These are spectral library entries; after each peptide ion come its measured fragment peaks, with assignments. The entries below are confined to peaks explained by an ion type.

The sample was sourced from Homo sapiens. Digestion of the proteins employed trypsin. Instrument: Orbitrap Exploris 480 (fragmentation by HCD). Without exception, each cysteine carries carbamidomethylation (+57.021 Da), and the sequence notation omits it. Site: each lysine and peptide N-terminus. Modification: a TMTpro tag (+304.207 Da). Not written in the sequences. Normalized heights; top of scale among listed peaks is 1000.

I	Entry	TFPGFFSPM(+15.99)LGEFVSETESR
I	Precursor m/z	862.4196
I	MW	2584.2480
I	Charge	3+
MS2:
(120.081 1000)(Imm-F)  (175.119 93)(y1)  (245.095 404)(internal PM(+15.99))
(262.150 152)(y2)  (305.214 70)(tag ion)  (358.179 83)(internal PM(+15.99)L)
(406.261 205)(b1)  (492.240 116)(y4)  (525.334 66)(a2)
(535.319 73)(b2-H2O)  (553.329 425)(b2)  (621.283 51)(y5)
(707.403 477)(b4)  (708.314 323)(y6)  (717.347 90)(y13-CH4SO 2+)
(749.346 72)(y13 2+)  (807.382 229)(y7)  (826.476 207)(a5)
(854.471 499)(b5)  (954.451 318)(y8)  (973.545 76)(a6)
(1001.539 226)(b6)  (1060.578 64)(a7)  (1070.561 122)(b7-H2O)
(1083.494 165)(y9)  (1088.572 302)(b7)  (1140.515 614)(y10)
(1253.599 347)(y11)  (1336.637 90)(y12-CH4SO)  (1433.689 221)(y13-CH4SO)
(1497.688 63)(y13)  (1520.721 49)(y14-CH4SO)
ID confidence: 99%

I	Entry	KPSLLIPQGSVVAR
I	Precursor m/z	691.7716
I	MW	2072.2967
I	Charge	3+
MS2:
(175.119 258)(y1)  (226.118 80)(internal PQ)  (305.214 299)(tag ion)
(369.261 203)(b1 2+)  (461.303 112)(b3 2+)  (517.845 248)(b4 2+)
(574.387 548)(b5 2+)  (588.345 91)(y6)  (630.928 241)(b6 2+)
(699.382 91)(y7-NH3)  (716.402 86)(y7)  (737.518 107)(b1)
(796.432 90)(y8-NH3)  (813.456 1000)(y8)  (926.538 115)(y9)
(1039.624 109)(y10)  (1336.792 547)(y13)
ID confidence: 99%

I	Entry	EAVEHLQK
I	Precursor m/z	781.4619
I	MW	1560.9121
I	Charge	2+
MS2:
(110.071 97)(Imm-H)  (305.214 227)(tag ion)  (406.261 76)(a1)
(434.256 485)(b1)  (451.319 559)(y1)  (477.297 72)(a2)
(505.293 435)(b2)  (562.350 139)(y2-NH3)  (576.366 115)(a3)
(579.377 631)(y2)  (604.361 508)(b3)  (692.461 592)(y3)
(705.409 89)(a4)  (733.403 898)(b4)  (772.455 120)(precursor-H2O 2+)
(829.519 629)(y4)  (842.466 269)(a5)  (870.461 1000)(b5)
(940.551 75)(y5-H2O)  (955.552 130)(a6)  (958.561 380)(y5)
(983.546 518)(b6)  (1057.629 156)(y6)  (1111.604 406)(b7)
(1128.668 227)(y7)
ID confidence: 99%

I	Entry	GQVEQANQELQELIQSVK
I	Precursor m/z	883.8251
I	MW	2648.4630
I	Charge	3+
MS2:
(242.149 171)(internal LQ)  (258.108 253)(internal EQ)  (305.214 231)(tag ion)
(353.182 85)(internal QEL-H2O)  (371.192 209)(internal QEL)  (451.319 1000)(y1)
(490.293 156)(b2)  (550.387 329)(y2)  (589.362 312)(b3)
(637.420 512)(y3)  (718.404 302)(b4)  (748.450 176)(y4-NH3)
(765.477 446)(y4)  (846.462 396)(b5)  (878.560 267)(y5)
(917.499 392)(b6)  (991.645 93)(y6)  (1031.541 280)(b7)
(1120.689 85)(y7)  (1159.603 123)(b8)  (1288.643 258)(b9)
(1401.724 153)(b10)
ID confidence: 99%